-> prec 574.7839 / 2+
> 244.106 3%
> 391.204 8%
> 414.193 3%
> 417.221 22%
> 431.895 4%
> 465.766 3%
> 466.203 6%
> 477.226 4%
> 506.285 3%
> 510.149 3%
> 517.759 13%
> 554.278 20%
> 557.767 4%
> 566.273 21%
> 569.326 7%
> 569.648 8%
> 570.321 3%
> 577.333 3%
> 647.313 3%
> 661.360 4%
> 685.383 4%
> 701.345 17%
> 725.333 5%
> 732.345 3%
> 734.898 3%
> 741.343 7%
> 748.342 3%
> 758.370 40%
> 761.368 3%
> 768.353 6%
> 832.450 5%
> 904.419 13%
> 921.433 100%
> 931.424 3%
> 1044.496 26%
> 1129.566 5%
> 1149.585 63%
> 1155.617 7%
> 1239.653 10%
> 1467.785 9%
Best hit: NLYGFHGGQR - near certain, 99%
Chemical formula: C51H73N17O14; Precursor error: +0.8 ppm; Explained intensity: 51%; Source protein: Tenascin-X (TNXB, P22105); Taxon: Homo sapiens
Peak labels: y4 at 417.22, y9(2+) at 517.76, y5 at 554.28, precursor-NH3(2+) at 566.27, y6 at 701.35, b6 at 732.35, y7-NH3 at 741.34, y7 at 758.37, y8 at 921.43

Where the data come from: Biological source: Homo sapiens. The digestion used trypsin. The instrument in this experiment was maXis.